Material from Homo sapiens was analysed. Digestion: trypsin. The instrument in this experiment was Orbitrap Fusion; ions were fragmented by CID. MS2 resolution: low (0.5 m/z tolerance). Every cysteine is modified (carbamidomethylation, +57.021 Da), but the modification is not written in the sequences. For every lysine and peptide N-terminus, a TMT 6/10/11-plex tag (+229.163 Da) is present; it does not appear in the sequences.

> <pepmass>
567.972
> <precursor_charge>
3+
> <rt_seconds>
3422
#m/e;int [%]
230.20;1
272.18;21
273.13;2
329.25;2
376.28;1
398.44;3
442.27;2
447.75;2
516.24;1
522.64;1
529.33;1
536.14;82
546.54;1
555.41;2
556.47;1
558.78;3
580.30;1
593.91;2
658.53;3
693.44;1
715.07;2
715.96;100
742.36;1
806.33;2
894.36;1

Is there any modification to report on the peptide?
No modifications to list.

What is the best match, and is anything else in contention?
LTTLHVYEEDPR (very strong)

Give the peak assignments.
715.96 b10^2+, 272.18 y2, 398.44 b5^2+

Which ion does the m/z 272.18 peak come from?
m/z: 272.18 | Ion: y2 | Description: the last 2 residues (PR), charge 1+